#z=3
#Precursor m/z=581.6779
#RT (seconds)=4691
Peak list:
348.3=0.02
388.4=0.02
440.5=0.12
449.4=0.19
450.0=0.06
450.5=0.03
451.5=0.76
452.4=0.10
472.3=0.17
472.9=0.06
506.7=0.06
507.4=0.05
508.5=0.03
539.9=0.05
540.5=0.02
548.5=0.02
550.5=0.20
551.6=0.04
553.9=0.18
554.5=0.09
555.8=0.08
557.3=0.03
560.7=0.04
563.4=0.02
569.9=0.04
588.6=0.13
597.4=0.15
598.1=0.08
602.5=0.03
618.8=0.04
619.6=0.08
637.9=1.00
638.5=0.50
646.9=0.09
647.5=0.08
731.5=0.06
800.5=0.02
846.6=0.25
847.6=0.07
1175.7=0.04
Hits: {"(tmtpro)-IAIEDPYSVK(tmtpro)": "high, 99%"}
Mods: a TMTpro tag on the N-terminus and a TMTpro tag on K10; Formula: C68[13C]14H133N13[15N]4O23; Precursor error: +0.4 ppm; Bond coverage: 7 of 9; Source protein: Terminal uridylyltransferase 7 (TUT7, Q5VYS8); Position in protein: 593-602; Organism: Homo sapiens; Precursor neutral mass: 1742.012 Da; Order taken from the database: I1-I3
Peak annotations:
440.5  y(5)-18(2+)
449.4  y(5)(2+)
451.5  y(1)
452.4  y(1) 13C
472.3  b(6)(2+)
550.5  y(2)
551.6  y(2) 13C
553.9  b(7)(2+)
588.6  b(8)-18(2+)
597.4  b(8)(2+)
602.5  b(3)
619.6  y(3)-18 or y(8)-17(2+)
637.9  b(9)-18(2+)
646.9  b(9)(2+)
731.5  b(4)
800.5  y(4)
846.6  b(5)
847.6  b(5) 13C
1175.7  b(8)-18

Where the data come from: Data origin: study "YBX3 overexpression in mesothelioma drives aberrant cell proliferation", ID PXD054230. The sample comes from Homo sapiens. Conditions of this sample: material: cultured cells; extract: OOPS interface (RNA-bound proteins); mixed conditions: mesothelioma patient-derived cell lines 7T, 8T, 13T and healthy primary control cells. The digestion used trypsin. These are CID spectra acquired on Orbitrap Fusion Lumos. MS2 resolution: low (0.5 m/z tolerance).